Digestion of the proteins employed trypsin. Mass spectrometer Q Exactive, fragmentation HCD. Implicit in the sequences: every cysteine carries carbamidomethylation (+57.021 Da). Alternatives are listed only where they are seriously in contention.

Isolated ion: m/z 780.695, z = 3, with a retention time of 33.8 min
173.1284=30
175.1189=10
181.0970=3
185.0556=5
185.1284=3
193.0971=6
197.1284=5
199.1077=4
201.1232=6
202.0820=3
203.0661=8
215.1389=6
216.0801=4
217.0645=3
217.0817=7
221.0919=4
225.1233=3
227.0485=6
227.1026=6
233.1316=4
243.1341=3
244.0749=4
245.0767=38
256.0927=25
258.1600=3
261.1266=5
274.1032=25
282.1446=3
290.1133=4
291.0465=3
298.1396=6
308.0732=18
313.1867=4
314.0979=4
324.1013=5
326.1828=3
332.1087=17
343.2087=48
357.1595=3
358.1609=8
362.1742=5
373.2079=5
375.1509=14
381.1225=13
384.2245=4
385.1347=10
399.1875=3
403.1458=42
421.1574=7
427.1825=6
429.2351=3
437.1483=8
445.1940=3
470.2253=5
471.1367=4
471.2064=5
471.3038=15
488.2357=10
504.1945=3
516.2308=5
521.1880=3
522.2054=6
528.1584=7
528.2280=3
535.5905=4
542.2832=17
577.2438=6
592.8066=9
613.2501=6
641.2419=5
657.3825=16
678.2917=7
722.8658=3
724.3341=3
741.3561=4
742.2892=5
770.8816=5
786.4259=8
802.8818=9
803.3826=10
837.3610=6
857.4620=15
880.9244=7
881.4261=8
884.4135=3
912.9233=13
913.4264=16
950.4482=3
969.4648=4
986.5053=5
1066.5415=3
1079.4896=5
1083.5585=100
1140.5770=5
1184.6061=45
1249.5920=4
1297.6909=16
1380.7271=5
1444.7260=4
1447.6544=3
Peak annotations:
- y1 +R, 175.1189
- y3 +PA, 343.2087
- y4 +K, 471.3038
- y5 +W, 657.3825
- y6 +E, 786.4259
- y7 +A, 857.4620
- y7²⁺, 429.2351
- y8 +E, 986.5053
- y9 +P, 1083.5585
- y9²⁺, 542.2832
- y10 +T, 1184.6061
- y10²⁺, 592.8066
- y11 +I, 1297.6909
- y12 +M(ox), 1444.7260
- y12²⁺, 722.8658
- y13²⁺ +C, 802.8818
- y14²⁺ +Y, 884.4135
- y15²⁺ +G, 912.9233
- y16²⁺ +I, 969.4648
- b3 +ASD, 274.1032
- b4 +E, 403.1458
- b5 +I, 516.2308
- y3-NH3, 326.1828
- y9-NH3, 1066.5415
- y12-CH4SO, 1380.7271
- y13-CH4SO²⁺, 770.8816
- y15-CH4SO²⁺, 880.9244
- b3-H2O, 256.0927
- b4-H2O, 385.1347
- a4, 375.1509
- a5, 488.2357
- int. TP-H2O, 181.0970
- int. SD-H2O, 185.0556
- int. GY-CO, 193.0971
- int. IT-H2O, 197.1284
- int. TP, 199.1077
- int. SD, 203.0661
- int. IT, 215.1389
- int. DE-CO, 217.0817
- int. GY, 221.0919
- int. EI-H2O, 225.1233
- int. PE, 227.1026
- int. M(ox)I-CO, 233.1316
- int. EI, 243.1341
- int. DE, 245.0767
- int. M(ox)I, 261.1266
- int. PEA, 298.1396
- int. CM(ox), 308.0732
- int. SDE-H2O, 314.0979
- int. YC, 324.1013
- int. SDE, 332.1087
- int. DEI, 358.1609
- int. M(ox)IT, 362.1742
- int. GYC, 381.1225
- int. TPEA, 399.1875
- int. CM(ox)I, 421.1574
- int. PEAE, 427.1825
- int. SDEI, 445.1940
- int. YCM(ox), 471.1367
- int. CM(ox)IT, 522.2054
- int. GYCM(ox), 528.1584
- int. PEAEWK, 741.3561
- y13²⁺ iso1, 803.3826
- y15-CH4SO²⁺ iso1, 881.4261
- y15²⁺ iso1, 913.4264
Match: ASDEIGYCM(ox)ITPEAEWKPAR
Confidence: 0.99
Next best: none close
Modified residues: oxidation on M9 | Bonds covered: 16 of 19 | From protein: DUF438 domain-containing protein (Cthe_1509, A3DFK8) | Observed mass: 2339.063 Da | Order not fixed by the main ion series: A1-D3, P18-A19